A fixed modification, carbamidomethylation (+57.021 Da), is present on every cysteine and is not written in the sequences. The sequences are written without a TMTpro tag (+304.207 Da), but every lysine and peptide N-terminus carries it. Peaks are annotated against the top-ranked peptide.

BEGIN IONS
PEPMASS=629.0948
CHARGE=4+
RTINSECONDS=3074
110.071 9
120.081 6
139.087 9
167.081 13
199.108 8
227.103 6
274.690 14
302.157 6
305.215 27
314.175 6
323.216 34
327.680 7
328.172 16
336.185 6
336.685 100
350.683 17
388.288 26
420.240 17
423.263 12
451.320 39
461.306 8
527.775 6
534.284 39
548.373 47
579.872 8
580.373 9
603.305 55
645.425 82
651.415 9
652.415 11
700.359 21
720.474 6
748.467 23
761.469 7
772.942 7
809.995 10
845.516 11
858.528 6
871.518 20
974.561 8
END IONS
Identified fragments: [(120.081, "imm. F"), (199.108, "int(PE-CO)"), (227.103, "int(PE)"), (274.690, "y2++"), (305.215, "intact tag"), (323.216, "y3++"), (420.240, "b1"), (451.320, "y1"), (534.284, "b2"), (548.373, "y2"), (603.305, "b3-H3PO4"), (645.425, "y3"), (651.415, "int(AFK)"), (652.415, "y6++"), (700.359, "b4-H3PO4"), (748.467, "int(PAFK)"), (761.469, "y8++"), (772.942, "b9-H3PO4++"), (809.995, "y9++"), (845.516, "int(PPAFK)"), (858.528, "y10++"), (871.518, "y5"), (974.561, "int(PAFKPE)")]
Putative peptide: DNS[+79.9663]PPPAFKPEPPK (0.99)
PTMs: phosphorylation on S3; Chemical formula: C94[13C]21H181N20[15N]6O33P; Error: -1.9 ppm; Cleavages seen: 10 of 13; Taxon: Homo sapiens

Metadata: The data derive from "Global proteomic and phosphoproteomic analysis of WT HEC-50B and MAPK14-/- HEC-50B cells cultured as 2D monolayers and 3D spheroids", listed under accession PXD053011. The sample under study is from Homo sapiens. Sample conditions: strain: HEC-50B; material: cells; time: 12 days culture; extract: phosphopeptides (Fe-NTA enrichment); mixed conditions: wild type and MAPK14 knockout, 2D monolayer and 3D spheroid; fraction: 1. Proteolysis: trypsin. MS instrument: Orbitrap Exploris 480 | fragmentation: HCD.